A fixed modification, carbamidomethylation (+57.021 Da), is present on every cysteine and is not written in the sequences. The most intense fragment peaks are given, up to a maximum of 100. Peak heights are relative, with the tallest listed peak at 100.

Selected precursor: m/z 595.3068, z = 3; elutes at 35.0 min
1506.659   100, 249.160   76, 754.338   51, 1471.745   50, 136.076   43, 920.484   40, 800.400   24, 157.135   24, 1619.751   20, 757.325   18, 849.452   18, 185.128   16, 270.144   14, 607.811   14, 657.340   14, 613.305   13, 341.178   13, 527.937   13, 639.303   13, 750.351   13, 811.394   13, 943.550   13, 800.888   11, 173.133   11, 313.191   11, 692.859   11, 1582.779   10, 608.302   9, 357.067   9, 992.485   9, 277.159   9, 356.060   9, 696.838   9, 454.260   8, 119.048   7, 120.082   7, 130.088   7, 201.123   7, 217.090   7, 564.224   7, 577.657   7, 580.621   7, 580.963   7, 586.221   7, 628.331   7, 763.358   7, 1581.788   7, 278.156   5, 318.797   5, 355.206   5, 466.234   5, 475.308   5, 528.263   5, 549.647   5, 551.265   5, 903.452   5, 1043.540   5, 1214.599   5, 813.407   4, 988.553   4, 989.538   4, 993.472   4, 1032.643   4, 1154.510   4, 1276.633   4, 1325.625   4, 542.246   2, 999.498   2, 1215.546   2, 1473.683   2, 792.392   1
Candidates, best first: {"ALQSAVLQEWHTLCK": "highly likely, 90%"}
Modifications: only the fixed ones; Molecular formula: C79H126N22O23S; Calculated monoisotopic mass: 1782.9087 Da; Precursor mass error: -5.7 ppm; Matched intensity: 22%; Protein match: Protein TPLATE like (CEY00_Acc02483, A0A2R6RZ23); Protein positions: 1146-1160; Stretches of unproven order: A1-L2, Q8-K15
Assignments:
1471.745 y12
800.400 y13^2
157.135 a2
185.128 b2
607.811 y9^2
657.340 y10^2
313.191 b3
692.859 y11^2
1582.779 y13-NH3
130.088 y1-NH3
1581.788 y13-H2O
551.265 y8^2
1214.599 y9
542.246 y8-H2O^2

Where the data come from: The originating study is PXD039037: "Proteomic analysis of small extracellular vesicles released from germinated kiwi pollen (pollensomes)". The material is from Actinidia chinensis. Extracellular vesicles (pollensomes) were isolated from the medium of kiwi pollen germinated in vitro and profiled by proteomics. The aim was to characterise the vesicle proteome and its markers such as ALIX homolog. Proteolysis was carried out with trypsin. Note that the instrument was TripleTOF 6600.